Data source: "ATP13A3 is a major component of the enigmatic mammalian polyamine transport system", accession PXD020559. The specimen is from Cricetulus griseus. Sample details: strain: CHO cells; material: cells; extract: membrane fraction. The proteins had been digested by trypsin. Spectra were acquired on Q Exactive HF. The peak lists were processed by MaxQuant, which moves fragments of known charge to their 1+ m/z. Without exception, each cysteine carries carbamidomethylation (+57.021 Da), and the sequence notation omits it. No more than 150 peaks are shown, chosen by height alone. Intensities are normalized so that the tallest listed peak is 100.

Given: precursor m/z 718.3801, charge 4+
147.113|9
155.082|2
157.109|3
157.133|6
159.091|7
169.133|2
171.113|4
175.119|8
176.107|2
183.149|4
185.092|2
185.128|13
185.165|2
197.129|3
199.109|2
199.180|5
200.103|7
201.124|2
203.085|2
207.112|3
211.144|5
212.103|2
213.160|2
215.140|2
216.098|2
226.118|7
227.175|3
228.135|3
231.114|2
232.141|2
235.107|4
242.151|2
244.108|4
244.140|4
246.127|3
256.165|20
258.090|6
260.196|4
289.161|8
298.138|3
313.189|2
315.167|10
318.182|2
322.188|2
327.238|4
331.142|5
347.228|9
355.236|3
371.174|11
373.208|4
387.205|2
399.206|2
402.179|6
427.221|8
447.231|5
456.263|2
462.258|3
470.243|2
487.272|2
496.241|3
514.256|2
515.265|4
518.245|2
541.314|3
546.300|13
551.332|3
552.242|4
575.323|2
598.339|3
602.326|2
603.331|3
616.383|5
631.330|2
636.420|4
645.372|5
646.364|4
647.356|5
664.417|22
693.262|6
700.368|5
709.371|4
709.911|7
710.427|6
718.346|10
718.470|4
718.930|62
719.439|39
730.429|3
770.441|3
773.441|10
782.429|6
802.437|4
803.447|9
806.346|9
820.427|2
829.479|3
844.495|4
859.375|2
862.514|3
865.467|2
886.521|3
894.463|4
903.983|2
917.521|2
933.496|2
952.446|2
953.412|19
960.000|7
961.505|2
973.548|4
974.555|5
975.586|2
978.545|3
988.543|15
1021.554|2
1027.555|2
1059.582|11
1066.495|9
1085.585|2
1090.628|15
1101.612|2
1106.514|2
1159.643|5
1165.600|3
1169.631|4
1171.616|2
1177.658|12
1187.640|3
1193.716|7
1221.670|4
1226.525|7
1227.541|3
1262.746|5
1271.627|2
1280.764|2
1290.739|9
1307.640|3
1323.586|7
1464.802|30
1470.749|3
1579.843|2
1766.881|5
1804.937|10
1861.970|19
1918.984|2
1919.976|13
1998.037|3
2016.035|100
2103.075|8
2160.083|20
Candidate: ALAVWGIGSPGGPQDSRPGLTAHVVSAGGR
P(correct): 99%
Close rivals: none
Modified residues: none
Calculated mass: 2869.4947 Da
Mass error: -1.2 ppm
Intensity explained: 39%
Bond coverage: 21 of 29
Neutral mass: 2869.491 Da
Ion assignments: internal-PG 155.082, y1-H2O 157.109, a2 157.133, immonium W 159.091, internal-AV 171.113, y1 175.119, internal-SP 185.092, b2 185.128, internal-LT-H2O 197.129, internal-PGG 212.103, internal-LT 215.140, internal-SAG 216.098, internal-PQ 226.118, internal-GIG 228.135, y2 232.141, internal-WG 244.108, internal-SR 244.140, b3 256.165, y3 289.161, internal-GIGS 315.167, a4 327.238, b4 355.236, y5 447.231, internal-VWGI 456.263, b5 541.314, y6 546.300, internal-PGGPQD 552.242, b6 598.339, y18+++ 602.326, y7 645.372, y8 782.429, y18-NH3++ 894.463, y20++ 960.000, y25++ 1165.600, y13 1221.670, y15 1464.802, y16 1579.843, y18 1804.937, y19 1861.970, y20 1918.984, y21-H2O 1998.037, y21 2016.035, y22 2103.075, y23 2160.083